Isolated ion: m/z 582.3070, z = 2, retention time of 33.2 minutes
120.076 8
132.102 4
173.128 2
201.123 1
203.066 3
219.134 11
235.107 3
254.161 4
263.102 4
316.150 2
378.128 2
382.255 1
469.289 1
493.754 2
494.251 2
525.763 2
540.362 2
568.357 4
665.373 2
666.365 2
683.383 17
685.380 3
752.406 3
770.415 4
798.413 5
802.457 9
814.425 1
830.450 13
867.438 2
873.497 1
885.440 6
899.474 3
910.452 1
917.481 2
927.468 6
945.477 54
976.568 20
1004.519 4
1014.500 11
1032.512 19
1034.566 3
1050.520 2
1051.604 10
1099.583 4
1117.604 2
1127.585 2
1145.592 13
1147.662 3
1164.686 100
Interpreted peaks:
132.10	y1 +L
219.13	y2 +S
910.45	y8
254.16	b2 +RP
382.26	b3 +K
469.29	b4 +S
568.36	b5 +V
683.38	b6 +D
830.45	b7 +F
945.48	b8 +D
1032.51	b9 +S
201.12	y2-H2O
316.15	y3-H2O
665.37	b6-H2O
927.47	b8-H2O
1014.50	b9-H2O
540.36	a5
802.46	a7
917.48	a8
1004.52	a9
203.07	internal DS
235.11	internal DF-CO
263.10	internal DF
378.13	internal DFD
Shortlist:
* RPKSVDFDSL 99%
Mods: none
Error: +1.0 ppm
Matched intensity: 47%
Bonds covered: 8 of 9
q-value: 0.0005
Protein: CD2-associated protein (CD2AP, Q9Y5K6)
Taxon: Homo sapiens
Measured neutral mass: 1162.599 Da
Stretches of unproven order: R1-P2

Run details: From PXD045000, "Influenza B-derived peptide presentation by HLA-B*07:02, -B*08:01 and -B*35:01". The sample was prepared from Homo sapiens. Recorded for this sample: strain: C1R.B*07:02; material: B-lymphoblastoid cells; genotype: transfected with HLA-B*07:02; treatment: uninfected; extract: HLA class I peptides immunopurified with W6/32 antibody; fraction: pool 7. No protease digestion was performed before the peptides were measured. The instrument used was Q Exactive.